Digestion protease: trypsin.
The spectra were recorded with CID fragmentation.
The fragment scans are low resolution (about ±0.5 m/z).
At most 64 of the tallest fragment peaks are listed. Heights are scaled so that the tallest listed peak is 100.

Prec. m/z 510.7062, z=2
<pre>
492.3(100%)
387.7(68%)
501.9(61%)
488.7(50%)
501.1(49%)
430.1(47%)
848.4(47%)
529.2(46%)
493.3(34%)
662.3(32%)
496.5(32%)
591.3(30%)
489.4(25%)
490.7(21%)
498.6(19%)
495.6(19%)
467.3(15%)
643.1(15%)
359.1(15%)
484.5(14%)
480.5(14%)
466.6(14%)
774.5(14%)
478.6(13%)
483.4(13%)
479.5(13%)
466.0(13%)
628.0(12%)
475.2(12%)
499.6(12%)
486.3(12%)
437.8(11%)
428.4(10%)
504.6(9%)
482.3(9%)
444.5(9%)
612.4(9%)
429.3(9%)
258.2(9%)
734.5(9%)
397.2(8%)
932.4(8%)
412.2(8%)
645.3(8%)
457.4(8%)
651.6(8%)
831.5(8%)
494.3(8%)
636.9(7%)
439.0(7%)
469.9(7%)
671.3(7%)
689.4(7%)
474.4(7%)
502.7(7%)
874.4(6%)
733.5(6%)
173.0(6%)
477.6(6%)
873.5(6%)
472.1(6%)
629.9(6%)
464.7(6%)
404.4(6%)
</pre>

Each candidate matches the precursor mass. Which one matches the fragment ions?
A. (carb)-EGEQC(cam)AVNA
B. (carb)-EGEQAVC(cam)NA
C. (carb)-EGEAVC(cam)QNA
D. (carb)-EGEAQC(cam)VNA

C
Count the b and y ions that match: 4 for A, 4 for B, 9 for C and 6 for D.

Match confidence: 0.90
Annotated peaks:
173.0 b1
359.1 b3
412.2 b4-H2O
430.1 b4
475.2 y4-NH3
492.3 y4
493.3 y4 13C
501.9 prec-H2O(2+)
529.2 b5
591.3 y5
645.3 y6-NH3
662.3 y6
671.3 b6-H2O
689.4 b6
831.5 y8-NH3
848.4 y8